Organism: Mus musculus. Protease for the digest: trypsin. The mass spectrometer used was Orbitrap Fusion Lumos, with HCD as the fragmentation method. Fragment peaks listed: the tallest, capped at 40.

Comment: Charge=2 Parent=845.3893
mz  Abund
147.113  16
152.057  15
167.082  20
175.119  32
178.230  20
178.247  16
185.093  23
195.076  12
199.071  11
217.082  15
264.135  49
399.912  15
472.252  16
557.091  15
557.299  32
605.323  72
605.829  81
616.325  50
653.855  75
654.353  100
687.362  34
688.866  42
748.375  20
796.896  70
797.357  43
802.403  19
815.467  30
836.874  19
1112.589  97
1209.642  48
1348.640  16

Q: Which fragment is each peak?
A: {"y1": 175.119, "b2-H2O": 199.071, "b2": 217.082, "y11++": 605.323, "y11++ isotope": 605.829, "y5": 616.325, "y12++": 653.855, "y12++ isotope": 654.353, "y6": 687.362, "precursor-NH3++": 836.874, "y10": 1112.589, "y11": 1209.642}

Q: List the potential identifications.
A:
#1 ESS[+79.9663]PPPAEKAPMVNR - fairly confident, 90%
#2 ES[+79.9663]SPPPAEKAPMVNR - doubtful, 10%
Localization is not certain.

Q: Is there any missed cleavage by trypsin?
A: 1, after K9.

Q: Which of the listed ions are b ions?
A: b2.

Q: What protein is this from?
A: B-cell linker protein (Blnk, Q9QUN3), residues 194 to 208.